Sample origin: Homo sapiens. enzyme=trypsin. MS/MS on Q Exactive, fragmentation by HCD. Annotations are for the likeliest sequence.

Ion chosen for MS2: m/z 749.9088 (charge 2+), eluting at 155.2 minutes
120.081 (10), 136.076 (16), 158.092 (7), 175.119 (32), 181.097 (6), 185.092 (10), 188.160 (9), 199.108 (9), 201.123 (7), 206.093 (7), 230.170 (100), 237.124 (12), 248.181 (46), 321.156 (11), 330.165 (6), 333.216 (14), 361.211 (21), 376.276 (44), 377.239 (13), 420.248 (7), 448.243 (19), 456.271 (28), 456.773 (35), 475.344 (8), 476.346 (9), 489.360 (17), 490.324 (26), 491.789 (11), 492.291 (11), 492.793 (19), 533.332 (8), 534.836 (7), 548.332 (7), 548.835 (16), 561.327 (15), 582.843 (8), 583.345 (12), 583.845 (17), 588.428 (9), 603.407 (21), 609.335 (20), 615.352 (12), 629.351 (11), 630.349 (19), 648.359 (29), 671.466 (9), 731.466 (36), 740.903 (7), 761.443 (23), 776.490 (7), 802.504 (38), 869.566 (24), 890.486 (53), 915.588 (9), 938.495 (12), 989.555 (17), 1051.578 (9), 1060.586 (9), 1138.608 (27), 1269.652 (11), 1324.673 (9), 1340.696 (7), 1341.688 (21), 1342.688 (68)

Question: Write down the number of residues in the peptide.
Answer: 11 residues long.

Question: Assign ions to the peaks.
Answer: 136.076: Y immonium, 158.092: y1-NH3+, 175.119: y1+, 230.170: whole tag, 321.156: y2-NH3+, 330.165: internal-SLE, 333.216: a1+, 361.211: b1+, 420.248: a2+, 448.243: b2+, 533.332: a3+, 561.327: b3+, 609.335: y5+, 630.349: b4-H2O+, 648.359: b4+, 740.903: p-H2O++, 761.443: b5+, 890.486: b6+, 938.495: y8+, 989.555: b7+, 1051.578: y9+, 1060.586: b8+, 1138.608: y10+

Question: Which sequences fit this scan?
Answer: [+229.1629]-MSLSLEVATYR
Reliability: confident
Other candidates: n/a

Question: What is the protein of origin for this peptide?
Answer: Nestin (NES, P48681), residues 293 to 303.

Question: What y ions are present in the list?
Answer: y1, y5, y8, y9 and y10.